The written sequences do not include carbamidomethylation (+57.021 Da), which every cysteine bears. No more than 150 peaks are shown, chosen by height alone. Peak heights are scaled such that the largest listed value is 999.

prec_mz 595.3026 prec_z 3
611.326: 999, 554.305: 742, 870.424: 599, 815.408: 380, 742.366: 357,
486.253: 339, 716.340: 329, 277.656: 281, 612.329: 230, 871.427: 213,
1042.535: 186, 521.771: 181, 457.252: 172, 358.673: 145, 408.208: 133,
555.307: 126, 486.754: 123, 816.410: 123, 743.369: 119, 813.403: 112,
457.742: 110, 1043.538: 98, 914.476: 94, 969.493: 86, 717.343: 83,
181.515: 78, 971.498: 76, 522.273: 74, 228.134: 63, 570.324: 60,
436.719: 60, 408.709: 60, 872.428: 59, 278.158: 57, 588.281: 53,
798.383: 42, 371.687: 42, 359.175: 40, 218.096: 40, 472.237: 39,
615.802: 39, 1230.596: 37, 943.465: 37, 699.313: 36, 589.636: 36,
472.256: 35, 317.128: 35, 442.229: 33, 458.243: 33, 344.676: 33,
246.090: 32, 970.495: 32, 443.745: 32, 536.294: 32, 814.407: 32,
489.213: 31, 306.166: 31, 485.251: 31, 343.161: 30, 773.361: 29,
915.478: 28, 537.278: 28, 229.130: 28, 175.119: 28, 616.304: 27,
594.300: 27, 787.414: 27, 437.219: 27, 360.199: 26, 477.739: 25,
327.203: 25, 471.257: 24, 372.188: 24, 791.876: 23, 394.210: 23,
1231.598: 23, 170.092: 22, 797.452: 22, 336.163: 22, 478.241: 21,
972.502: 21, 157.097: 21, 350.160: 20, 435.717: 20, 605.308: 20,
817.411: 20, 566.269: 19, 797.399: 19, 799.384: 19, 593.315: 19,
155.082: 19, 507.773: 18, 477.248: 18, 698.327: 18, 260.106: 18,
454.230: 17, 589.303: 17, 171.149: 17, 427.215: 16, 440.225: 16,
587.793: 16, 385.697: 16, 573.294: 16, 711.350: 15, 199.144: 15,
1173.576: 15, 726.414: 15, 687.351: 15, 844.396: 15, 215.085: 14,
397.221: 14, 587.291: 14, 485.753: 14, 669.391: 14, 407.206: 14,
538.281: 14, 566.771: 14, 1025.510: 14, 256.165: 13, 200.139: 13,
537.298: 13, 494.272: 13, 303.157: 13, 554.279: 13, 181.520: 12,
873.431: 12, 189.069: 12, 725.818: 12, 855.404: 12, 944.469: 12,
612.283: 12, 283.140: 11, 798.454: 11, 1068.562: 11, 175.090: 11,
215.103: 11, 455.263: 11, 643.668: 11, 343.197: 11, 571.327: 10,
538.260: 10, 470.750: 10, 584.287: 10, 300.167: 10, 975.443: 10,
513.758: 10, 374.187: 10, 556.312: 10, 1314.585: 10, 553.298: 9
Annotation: internal GP at 155.082, internal VG at 157.097, internal VV-28 at 171.149, y1 at 175.119, internal MG at 189.069, internal VV at 199.144, internal VQ-28 at 200.139, internal DV at 215.103, a2 at 218.096, internal VQ at 228.134, y5^2 at 229.130, b2 at 246.090, internal VVG at 256.165, internal GAM at 260.106, y6^2 at 277.656, y6^2 iso1 at 278.158, internal PGGA at 283.140, y7^2 at 306.166, internal GAMG at 317.128, internal VQV at 327.203, internal DVQ at 343.161, internal KDV at 343.197, b6-17^2 at 350.160, b6^2 at 358.673, internal VGAM at 359.175, y4 at 360.199, y8^2 at 371.687, y8^2 iso1 at 372.188, b3 at 374.187, y9^2 at 407.206, b7^2 at 408.208, b7^2 iso1 at 408.709, y10^2 at 435.717, y5-17 at 440.225, internal DVQV at 442.229, y5 at 457.252, b8^2 at 457.742, b8^2 iso1 at 458.243, internal KDVQ at 471.257, b9-18^2 at 477.248, b9-17^2 at 477.739, b9-17^2 iso1 at 478.241, y11^2 at 485.251, y11^2 iso1 at 485.753, b9^2 at 486.253, b9^2 iso1 at 486.754, b4 at 489.213, b10^2 at 521.771, b10^2 iso1 at 522.273, y6-17 at 537.278, y6-17 iso1 at 538.281, y6 at 554.305, y6 iso1 at 555.307, y6 iso2 at 556.312, b11^2 at 587.291, b11^2 iso1 at 587.793, b5 at 588.281, p-18^3 at 589.303, p-18^3 iso1 at 589.636, y7 at 611.326, y7 iso1 at 612.329, b12^2 at 615.802, b12^2 iso1 at 616.304, b6-18 at 698.327, b6-17 at 699.313, b6 at 716.340, b6 iso1 at 717.343, y8 at 742.366, y8 iso1 at 743.369, a7 at 787.414, b7-18 at 797.399, b7-17 at 798.383, b7-17 iso1 at 799.384, y9 at 813.403, y9 iso1 at 814.407, b7 at 815.408, b7 iso1 at 816.410, b7 iso2 at 817.411, y10 at 870.424, y10 iso1 at 871.427, y10 iso2 at 872.428, y10 iso3 at 873.431, b8 at 914.476, b8 iso1 at 915.478, y11 at 969.493, y11 iso1 at 970.495, b9 at 971.498, b9 iso1 at 972.502, b10-17 at 1025.510, b10 at 1042.535, b10 iso1 at 1043.538, y12 at 1068.562, b11 at 1173.576, b12 at 1230.596, b12 iso1 at 1231.598
Peptide call: NMKDVQVVGAMGPPGGAR
Probability correct: 0.99
Chemical formula: C74H126N24O23S2
Monoisotopic mass: 1782.8869 Da
Error: -0.5 ppm
Explained intensity: 88%
Observed mass: 1782.886 Da
Order not fixed by the main ion series: N1-M2, G15-A17

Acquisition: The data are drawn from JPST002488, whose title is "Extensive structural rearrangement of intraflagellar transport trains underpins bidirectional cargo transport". Source organism: Chlamydomonas reinhardtii. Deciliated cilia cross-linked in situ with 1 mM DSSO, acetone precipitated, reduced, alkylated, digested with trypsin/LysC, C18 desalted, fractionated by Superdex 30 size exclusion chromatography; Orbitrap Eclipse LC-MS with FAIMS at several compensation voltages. The enzyme used for digestion was trypsin. The peptides were measured on Orbitrap Eclipse.